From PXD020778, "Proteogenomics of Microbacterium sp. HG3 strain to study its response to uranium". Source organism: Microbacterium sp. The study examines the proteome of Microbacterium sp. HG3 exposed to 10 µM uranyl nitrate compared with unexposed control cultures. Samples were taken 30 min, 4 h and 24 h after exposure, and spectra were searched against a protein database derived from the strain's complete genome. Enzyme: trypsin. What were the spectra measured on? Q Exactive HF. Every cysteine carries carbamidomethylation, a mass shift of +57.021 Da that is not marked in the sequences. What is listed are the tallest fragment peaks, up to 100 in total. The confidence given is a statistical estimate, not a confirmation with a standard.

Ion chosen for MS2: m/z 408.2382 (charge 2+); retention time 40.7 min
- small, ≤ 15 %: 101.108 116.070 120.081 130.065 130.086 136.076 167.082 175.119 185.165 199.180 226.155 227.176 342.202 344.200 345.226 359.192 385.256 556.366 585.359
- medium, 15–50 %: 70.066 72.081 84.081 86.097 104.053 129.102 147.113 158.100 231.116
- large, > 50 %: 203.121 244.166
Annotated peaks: y1 +K at 147.11 | y2 +P at 244.17 | y3 +D at 359.19 | y5 +LI at 585.36 | b2 +MV at 231.12 | b3 +L at 344.20 | y1-H2O at 129.10 | y1-NH3 at 130.09 | y2-H2O at 226.16 | a2 at 203.12 | int. LI-CO at 199.18 | int. LI at 227.18 | int. LID at 342.20 | immonium P at 70.07 | immonium V at 72.08 | immonium K-NH3 at 84.08 | immonium L/I at 86.10 | immonium K at 101.11 | immonium M at 104.05
Peptide: MVLIDPK
Match confidence: very high, 99%
Alternative assignments: none
PTMs: none
Elemental formula: C37H66N8O10S
Calculated monoisotopic mass: 814.4623 Da
Error: -0.5 ppm
Bonds covered: 5 of 6
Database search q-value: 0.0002
Neutral mass: 814.462 Da
Residues whose order the peaks leave open: M1-V2